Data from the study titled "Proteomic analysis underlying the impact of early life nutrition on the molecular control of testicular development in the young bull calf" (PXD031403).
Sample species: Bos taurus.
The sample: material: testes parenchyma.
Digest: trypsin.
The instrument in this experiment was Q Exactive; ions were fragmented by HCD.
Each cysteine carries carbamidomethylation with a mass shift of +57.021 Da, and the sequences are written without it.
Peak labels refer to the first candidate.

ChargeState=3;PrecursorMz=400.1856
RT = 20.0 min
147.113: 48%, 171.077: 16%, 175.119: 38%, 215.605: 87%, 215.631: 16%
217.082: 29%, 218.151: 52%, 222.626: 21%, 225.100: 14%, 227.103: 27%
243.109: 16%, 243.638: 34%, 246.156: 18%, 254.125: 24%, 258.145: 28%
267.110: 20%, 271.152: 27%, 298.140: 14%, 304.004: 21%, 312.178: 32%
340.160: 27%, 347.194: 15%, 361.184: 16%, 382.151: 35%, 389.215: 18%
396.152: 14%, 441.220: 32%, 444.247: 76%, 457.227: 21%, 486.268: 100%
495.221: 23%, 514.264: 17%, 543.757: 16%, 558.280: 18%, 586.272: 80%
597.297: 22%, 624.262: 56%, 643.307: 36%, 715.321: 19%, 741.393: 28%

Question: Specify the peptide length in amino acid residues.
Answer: Residue count: 10.

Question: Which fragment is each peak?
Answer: 147.11 y1 +K; 218.15 y2 +A; 347.19 y3 +E; 444.25 y4 +P; 222.63 y4++; 495.22 b4; 624.26 b5 +E; 298.14 internal PEA; 396.15 internal EHE

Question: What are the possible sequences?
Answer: VEHEEMPEAK
Est. probability: 99%
Alternatives: none close

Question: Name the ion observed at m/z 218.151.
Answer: The m/z 218.151 peak is y2, meaning the last 2 residues (AK), charge 1+.

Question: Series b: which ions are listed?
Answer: b4 and b5.